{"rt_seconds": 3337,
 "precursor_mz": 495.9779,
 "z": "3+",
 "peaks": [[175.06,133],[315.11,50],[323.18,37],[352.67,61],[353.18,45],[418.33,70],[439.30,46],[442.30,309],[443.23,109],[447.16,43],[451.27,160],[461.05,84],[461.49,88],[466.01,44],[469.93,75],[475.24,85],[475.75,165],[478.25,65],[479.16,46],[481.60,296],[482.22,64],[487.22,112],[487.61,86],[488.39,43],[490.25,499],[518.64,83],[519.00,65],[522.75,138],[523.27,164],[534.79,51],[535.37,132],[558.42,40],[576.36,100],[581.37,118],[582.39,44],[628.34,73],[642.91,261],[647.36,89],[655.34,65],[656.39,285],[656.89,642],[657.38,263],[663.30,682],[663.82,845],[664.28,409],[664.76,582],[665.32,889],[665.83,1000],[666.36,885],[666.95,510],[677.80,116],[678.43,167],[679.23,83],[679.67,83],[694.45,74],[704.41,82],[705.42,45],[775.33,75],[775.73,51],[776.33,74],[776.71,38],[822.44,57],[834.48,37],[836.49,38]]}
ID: (+304.21)-LGTAGAIRPGIR (90%)
Modifications: a TMTpro tag on the N-terminus
Chemical formula: C59[13C]7H117N19[15N]2O17
Theoretical neutral mass: 1484.9112 Da
Mass error: +0.5 ppm
Backbone bonds with an ion: 7 of 11
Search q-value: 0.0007
From protein: Uridine phosphorylase (KY5_1474, A0A291Q4F9)
Taxon: Streptomyces formicae
Measured neutral mass: 1484.912 Da
Marked peaks:
ion	m/z
y1	175.06
b1	418.33
y4	442.30
y4 13C	443.23
b2	475.24
precursor-18^3+	490.25
b8^2+	523.27
y11^2+	534.79
b3-18	558.42
b3	576.36
y5-17	581.37
y5-17 13C	582.39
b4	647.36
b11^2+	656.89
b5	704.41
b5 13C	705.42

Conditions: The sample originates from Streptomyces formicae. Sample details: material: whole-cell biomass; medium: SFM agar; time: 5 days growth. Protease for the digest: trypsin. Tandem mass spectra were obtained on Orbitrap Eclipse by means of CID fragmentation. Expect fragment mass errors of up to 0.5 m/z.